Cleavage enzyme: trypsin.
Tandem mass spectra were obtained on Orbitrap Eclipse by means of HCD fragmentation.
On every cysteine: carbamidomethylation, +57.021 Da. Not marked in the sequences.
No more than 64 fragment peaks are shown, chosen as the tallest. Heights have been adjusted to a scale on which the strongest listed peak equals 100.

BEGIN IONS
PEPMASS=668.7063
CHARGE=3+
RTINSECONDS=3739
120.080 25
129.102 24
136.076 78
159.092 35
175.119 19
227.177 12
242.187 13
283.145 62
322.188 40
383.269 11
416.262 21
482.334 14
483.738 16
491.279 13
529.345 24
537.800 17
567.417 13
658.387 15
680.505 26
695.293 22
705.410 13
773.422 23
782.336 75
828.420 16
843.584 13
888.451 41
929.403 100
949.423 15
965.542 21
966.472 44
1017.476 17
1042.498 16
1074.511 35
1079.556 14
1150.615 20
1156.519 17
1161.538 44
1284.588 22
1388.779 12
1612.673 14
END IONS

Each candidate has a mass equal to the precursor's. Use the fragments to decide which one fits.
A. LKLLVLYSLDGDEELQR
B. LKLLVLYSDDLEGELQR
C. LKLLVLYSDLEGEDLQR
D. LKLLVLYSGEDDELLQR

LKLLVLYSGEDDELLQR, choice D.

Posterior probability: 0.99
Annotation: immonium Y (136.08); y1+ (175.12); b2+ (242.19); y3+ (416.26); y4+ (529.35); b5+ (567.42); y5+ (658.39); b6+ (680.51); y6+ (773.42); b7+ (843.58); y7+ (888.45); y8+ (1017.48); y9+ (1074.51); y10+ (1161.54)